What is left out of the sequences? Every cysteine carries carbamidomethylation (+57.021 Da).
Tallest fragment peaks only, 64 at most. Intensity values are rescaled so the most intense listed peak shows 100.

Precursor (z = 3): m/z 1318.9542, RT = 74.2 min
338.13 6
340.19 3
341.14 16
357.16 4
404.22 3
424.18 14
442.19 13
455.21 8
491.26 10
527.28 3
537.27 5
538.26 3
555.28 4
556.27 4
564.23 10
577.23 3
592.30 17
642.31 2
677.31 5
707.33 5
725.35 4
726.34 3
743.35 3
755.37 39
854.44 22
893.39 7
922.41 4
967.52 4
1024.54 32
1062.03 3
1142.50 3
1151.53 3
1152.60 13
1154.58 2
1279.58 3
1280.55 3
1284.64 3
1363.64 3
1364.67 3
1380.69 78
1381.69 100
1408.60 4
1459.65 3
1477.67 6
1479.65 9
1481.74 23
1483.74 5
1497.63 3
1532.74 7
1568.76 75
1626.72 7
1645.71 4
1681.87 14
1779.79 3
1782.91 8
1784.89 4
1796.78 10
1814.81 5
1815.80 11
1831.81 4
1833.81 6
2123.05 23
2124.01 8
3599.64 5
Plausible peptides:
- EPEPELDTKEEEAFSTPNETISTPMQGLVYTSTQR (prob. 90%)
Mods: none
Elemental formula: C169H264N42O65S
Calculated monoisotopic mass: 3953.8364 Da
Precursor error: +1.1 ppm
Bonds covered: 14 of 34
Protein's organism: Sordaria macrospora
Order taken from the database: E1-T16, P17-E19, P24-M25, T33-R35
Peak assignments: {"1381.69": "y12+i", "1380.69": "y12", "1568.76": "y14", "755.37": "y6", "1024.54": "y9", "1481.74": "y13", "2123.05": "y19", "854.44": "y7", "592.30": "y5", "341.14": "int PNE", "1681.87": "y15", "442.19": "int TPNE", "1152.60": "y10", "1815.80": "b16-NH3", "564.23": "b5-H2O", "491.26": "y4", "1479.65": "b13-H2O", "455.21": "int PELD", "1782.91": "y16", "1626.72": "b14-H2O", "893.39": "b8-H2O", "338.13": "b3-H2O", "677.31": "b6-H2O", "1814.81": "b16-H2O", "357.16": "int PMQ", "555.28": "int PNETI", "1408.60": "b12-H2O", "967.52": "y8", "340.19": "int PEL", "404.22": "y3", "1279.58": "b11-H2O", "1062.03": "y19²⁺", "1280.55": "b11-NH3", "642.31": "int PNETIS"}

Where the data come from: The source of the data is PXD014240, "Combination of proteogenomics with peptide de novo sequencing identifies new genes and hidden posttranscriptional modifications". The biological source of the sample is Sordaria macrospora. The sample: strain: R19027 (wild type); genotype: wild type; genome: PRJNA391581; material: mycelium; time: 7 days; medium: BMM liquid medium; method: trypsin digestion, pH 8. Proteolysis was carried out with trypsin.